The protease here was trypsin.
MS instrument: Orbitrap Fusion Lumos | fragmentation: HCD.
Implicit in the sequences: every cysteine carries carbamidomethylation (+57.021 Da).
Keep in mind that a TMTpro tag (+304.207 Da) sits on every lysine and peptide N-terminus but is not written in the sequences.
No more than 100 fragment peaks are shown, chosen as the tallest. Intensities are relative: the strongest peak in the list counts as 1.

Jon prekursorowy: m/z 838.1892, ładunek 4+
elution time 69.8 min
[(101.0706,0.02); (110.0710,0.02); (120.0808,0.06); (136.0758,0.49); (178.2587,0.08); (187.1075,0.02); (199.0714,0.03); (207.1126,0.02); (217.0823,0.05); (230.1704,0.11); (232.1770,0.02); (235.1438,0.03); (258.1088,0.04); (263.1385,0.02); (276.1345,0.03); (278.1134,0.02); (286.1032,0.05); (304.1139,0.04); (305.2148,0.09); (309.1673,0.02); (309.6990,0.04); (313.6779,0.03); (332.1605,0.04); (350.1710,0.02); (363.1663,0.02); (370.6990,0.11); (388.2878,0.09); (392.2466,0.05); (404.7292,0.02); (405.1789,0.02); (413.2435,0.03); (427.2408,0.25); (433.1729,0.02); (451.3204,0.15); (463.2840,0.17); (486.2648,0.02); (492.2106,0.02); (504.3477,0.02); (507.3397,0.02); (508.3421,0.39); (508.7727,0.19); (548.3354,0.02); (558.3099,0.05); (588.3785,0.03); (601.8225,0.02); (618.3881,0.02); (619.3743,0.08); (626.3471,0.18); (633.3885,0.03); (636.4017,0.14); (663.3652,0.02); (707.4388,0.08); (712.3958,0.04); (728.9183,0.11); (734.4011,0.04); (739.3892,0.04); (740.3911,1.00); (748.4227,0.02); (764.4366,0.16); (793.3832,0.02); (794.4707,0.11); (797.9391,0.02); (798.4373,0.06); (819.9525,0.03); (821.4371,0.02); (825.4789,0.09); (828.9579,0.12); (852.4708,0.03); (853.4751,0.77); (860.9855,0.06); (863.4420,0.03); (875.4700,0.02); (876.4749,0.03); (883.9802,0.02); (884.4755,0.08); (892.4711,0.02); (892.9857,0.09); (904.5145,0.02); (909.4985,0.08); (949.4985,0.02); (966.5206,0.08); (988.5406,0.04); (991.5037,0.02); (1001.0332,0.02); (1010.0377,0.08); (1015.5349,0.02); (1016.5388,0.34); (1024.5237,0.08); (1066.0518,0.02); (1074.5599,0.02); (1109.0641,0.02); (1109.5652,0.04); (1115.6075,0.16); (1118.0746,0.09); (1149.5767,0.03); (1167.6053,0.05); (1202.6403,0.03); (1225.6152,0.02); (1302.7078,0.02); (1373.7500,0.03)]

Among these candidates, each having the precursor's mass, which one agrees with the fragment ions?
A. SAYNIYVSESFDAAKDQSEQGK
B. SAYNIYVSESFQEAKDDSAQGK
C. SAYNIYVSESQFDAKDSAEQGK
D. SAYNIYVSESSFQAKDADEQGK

Option B: SAYNIYVSESFQEAKDDSAQGK.

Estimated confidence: 99%
Annotated peaks: 101.0706 is imm(Q) | 120.0808 is imm(F) | 136.0758 is imm(Y) | 187.1075 is int. VS | 199.0714 is int. SE-H2O | 217.0823 is int. SE | 235.1438 is int. YV-CO | 258.1088 is int. QE | 263.1385 is int. YV | 276.1345 is int. FQ | 278.1134 is int. YN | 286.1032 is int. SES-H2O | 304.1139 is int. SES | 305.2148 is cleaved tag | 332.1605 is int. YVS-H2O | 350.1710 is int. YVS | 363.1663 is int. SFQ | 392.2466 is b1 | 405.1789 is int. FQE | 451.3204 is y1 | 463.2840 is b2 | 492.2106 is int. ESFQ | 504.3477 is int. AK | 508.3421 is y2 | 548.3354 is int. KD | 618.3881 is y3-H2O | 619.3743 is y3-NH3 | 626.3471 is b3 | 633.3885 is int. EAK | 636.4017 is y3 | 663.3652 is int. KDD | 707.4388 is y4 | 712.3958 is a4 | 728.9183 is y8++ | 734.4011 is int. AKDD | 740.3911 is b4 | 748.4227 is int. EAKD | 764.4366 is y9++ | 794.4707 is y5 | 819.9525 is y10-H2O++ | 825.4789 is a5 | 828.9579 is y10++ | 853.4751 is b5 | 883.9802 is y11-H2O++ | 884.4755 is y11-NH3++ | 892.4711 is y6-NH3 | 892.9857 is y11++ | 909.4985 is y6 | 966.5206 is y12++ | 988.5406 is a6 | 1001.0332 is y13-H2O++ | 1010.0377 is y13++ | 1016.5388 is b6 | 1024.5237 is y7 | 1066.0518 is y14-NH3++ | 1074.5599 is y14++ | 1109.0641 is y15-H2O++ | 1109.5652 is y15-NH3++ | 1115.6075 is b7 | 1118.0746 is y15++ | 1167.6053 is y16++ | 1202.6403 is b8